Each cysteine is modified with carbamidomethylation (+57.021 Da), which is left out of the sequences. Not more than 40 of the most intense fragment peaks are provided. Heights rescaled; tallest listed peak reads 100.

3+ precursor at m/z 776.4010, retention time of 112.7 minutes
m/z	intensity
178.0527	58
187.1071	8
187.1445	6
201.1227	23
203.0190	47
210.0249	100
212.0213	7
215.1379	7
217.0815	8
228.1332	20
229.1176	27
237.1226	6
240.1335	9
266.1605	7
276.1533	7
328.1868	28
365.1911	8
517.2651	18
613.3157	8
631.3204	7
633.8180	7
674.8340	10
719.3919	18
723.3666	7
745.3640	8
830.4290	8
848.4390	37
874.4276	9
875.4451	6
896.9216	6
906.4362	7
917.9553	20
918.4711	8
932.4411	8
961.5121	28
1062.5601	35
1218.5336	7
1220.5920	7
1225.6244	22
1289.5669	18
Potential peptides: {"LNHKPFTYTYTIESEKVEK": "99%"}
Modifications: none; Elemental formula: C107H163N25O33; From protein: Larval serum protein 1 beta chain (Lsp1beta, P11996); Residues: 565-583; Taxon: Drosophila melanogaster; Precursor neutral mass: 2326.181 Da
Matched peaks:
228.1332 b(2)
276.1533 y(2)
365.1911 b(3)
613.3157 y(10)^2+
674.8340 b(11)-H2O^2+
719.3919 y(6)
745.3640 y(12)^2+
830.4290 y(7)-H2O
848.4390 y(7)
917.9553 y(15)^2+
961.5121 y(8)
1062.5601 y(9)
1225.6244 y(10)

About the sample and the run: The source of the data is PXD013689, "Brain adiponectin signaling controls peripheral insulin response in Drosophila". Biological source: Drosophila melanogaster. The sample: material: whole larvae lysate; extract: anti-Myc immunoprecipitation. Protein digestion was performed with trypsin. Run on Q Exactive.